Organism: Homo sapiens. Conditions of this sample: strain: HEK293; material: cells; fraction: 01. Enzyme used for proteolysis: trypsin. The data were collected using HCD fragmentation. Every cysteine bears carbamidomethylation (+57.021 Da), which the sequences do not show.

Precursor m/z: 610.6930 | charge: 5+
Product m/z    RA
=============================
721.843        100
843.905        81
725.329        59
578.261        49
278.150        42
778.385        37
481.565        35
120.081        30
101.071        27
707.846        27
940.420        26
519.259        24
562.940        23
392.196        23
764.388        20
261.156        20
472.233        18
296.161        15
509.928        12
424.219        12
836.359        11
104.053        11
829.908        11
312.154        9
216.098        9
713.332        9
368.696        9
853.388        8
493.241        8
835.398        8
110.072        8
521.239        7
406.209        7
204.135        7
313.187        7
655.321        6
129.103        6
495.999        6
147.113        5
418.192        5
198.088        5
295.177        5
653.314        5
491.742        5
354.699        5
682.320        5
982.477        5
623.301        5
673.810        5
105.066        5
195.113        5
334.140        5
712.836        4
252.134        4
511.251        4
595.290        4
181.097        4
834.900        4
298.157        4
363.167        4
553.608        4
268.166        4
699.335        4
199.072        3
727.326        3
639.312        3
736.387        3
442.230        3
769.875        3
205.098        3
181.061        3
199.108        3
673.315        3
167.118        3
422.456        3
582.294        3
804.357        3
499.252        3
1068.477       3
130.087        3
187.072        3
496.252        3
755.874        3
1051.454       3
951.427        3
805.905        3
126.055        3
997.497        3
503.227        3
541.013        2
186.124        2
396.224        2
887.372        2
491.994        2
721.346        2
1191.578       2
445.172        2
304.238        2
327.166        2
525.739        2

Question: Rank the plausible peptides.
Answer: HRSNQLFNGHGGHIMPPTQSQFGEMGGK, 99%

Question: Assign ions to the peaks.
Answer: 721.843 is b13++ | 843.905 is b15++ | 725.329 is y7 | 578.261 is y6 | 278.150 is internal PPT-H2O | 778.385 is b14++ | 481.565 is b13+++ | 120.081 is immonium F | 101.071 is immonium Q | 940.420 is y9 | 519.259 is b14+++ | 562.940 is b15+++ | 392.196 is y4 | 261.156 is y3 | 296.161 is internal PPT | 424.219 is internal PPTQ | 836.359 is y8-NH3 | 104.053 is immonium M | 312.154 is b5++ | 216.098 is internal QS | 713.332 is b13-NH3++ | 368.696 is b6++ | 853.388 is y8 | 835.398 is b15-NH3++ | 110.072 is immonium H | 521.239 is y5 | 204.135 is y2 | 129.103 is y1-H2O | 147.113 is y1 | 418.192 is y8-H2O++ | 198.088 is internal QS-H2O | 653.314 is b12++ | 682.320 is y13++ | 982.477 is b18-H2O++ | 623.301 is b5 | 673.810 is y13-NH3++ | 195.113 is internal PP | 334.140 is internal FGE | 712.836 is b13-H2O++ | 511.251 is internal PPTQS | 595.290 is b16+++ | 181.097 is internal PT-H2O | 834.900 is b15-H2O++ | 363.167 is y7++ | 639.312 is internal PPTQSQ | 736.387 is b6 | 442.230 is b7++ | 769.875 is b14-NH3++ | 205.098 is internal FG | 199.108 is internal PT | 673.315 is y13-H2O++ | 167.118 is internal PP-CO | 499.252 is b8++ | 1068.477 is y10 | 130.087 is y1-NH3 | 187.072 is internal GE | 1051.454 is y10-NH3 | 997.497 is b8 | 503.227 is y5-H2O | 186.124 is y2-H2O | 1191.578 is b10 | 327.166 is internal PTQ | 525.739 is y10-H2O++

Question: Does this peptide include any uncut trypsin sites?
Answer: 1 (after R2).